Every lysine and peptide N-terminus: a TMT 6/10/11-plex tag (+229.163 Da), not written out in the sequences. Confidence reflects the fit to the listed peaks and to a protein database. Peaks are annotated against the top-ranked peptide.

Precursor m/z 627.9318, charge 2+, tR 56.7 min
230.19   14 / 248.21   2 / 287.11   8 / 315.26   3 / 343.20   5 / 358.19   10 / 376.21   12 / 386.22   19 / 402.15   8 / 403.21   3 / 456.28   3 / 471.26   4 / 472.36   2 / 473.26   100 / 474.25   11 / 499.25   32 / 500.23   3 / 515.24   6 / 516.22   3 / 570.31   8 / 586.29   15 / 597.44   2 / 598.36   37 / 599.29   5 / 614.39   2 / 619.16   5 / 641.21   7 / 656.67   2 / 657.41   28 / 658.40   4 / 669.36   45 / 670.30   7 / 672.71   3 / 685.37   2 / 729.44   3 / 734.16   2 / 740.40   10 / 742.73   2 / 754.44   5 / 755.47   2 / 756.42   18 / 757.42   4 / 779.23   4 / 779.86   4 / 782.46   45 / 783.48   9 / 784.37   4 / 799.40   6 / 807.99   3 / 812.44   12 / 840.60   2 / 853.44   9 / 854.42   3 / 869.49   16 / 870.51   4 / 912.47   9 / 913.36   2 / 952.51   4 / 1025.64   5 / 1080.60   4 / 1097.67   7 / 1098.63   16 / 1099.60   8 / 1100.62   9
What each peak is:
- 376.21: y1
- 473.26: y2
- 586.29: y3
- 657.41: y4
- 756.42: y5
- 869.49: y6
- 287.11: b1
- 386.22: b2
- 499.25: b3
- 598.36: b4
- 669.36: b5
- 782.46: b6
- 456.28: y2-NH3
- 471.26: a3
- 570.31: a4
- 754.44: a6
- 358.19: a2 or y1-H2O
- 474.25: y2 M+1
- 500.23: b3 M+1
- 599.29: b4 M+1
- 658.40: y4 M+1
- 670.30: b5 M+1
- 757.42: y5 M+1
- 783.48: b6 M+1
- 870.51: y6 M+1
Rank 1: GVLVALPK
Estimated confidence: 0.99
Modified residues: only the fixed ones
Calculated mass: 1253.8477 Da
Precursor error: +1.1 ppm
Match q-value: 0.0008
Source protein: E3 ubiquitin-protein ligase RNF10 (RNF10, Q8N5U6)
Protein positions: 302-309
Organism: Homo sapiens
Stretches of unproven order: none

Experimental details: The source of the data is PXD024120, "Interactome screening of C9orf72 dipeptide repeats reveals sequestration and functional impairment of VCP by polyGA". Derived from Homo sapiens. Sample conditions: strain: HEK293T; material: cells; extract: streptavidin pull-down of biotinylated proteins; mixed conditions: BioID2 alone, BioID2-polyGP, -polyGA, -polyPA, -polyGR, -polyPR, pools. Enzyme: trypsin. Acquired on Orbitrap Fusion Lumos with CID. Fragment tolerance: 0.5 m/z.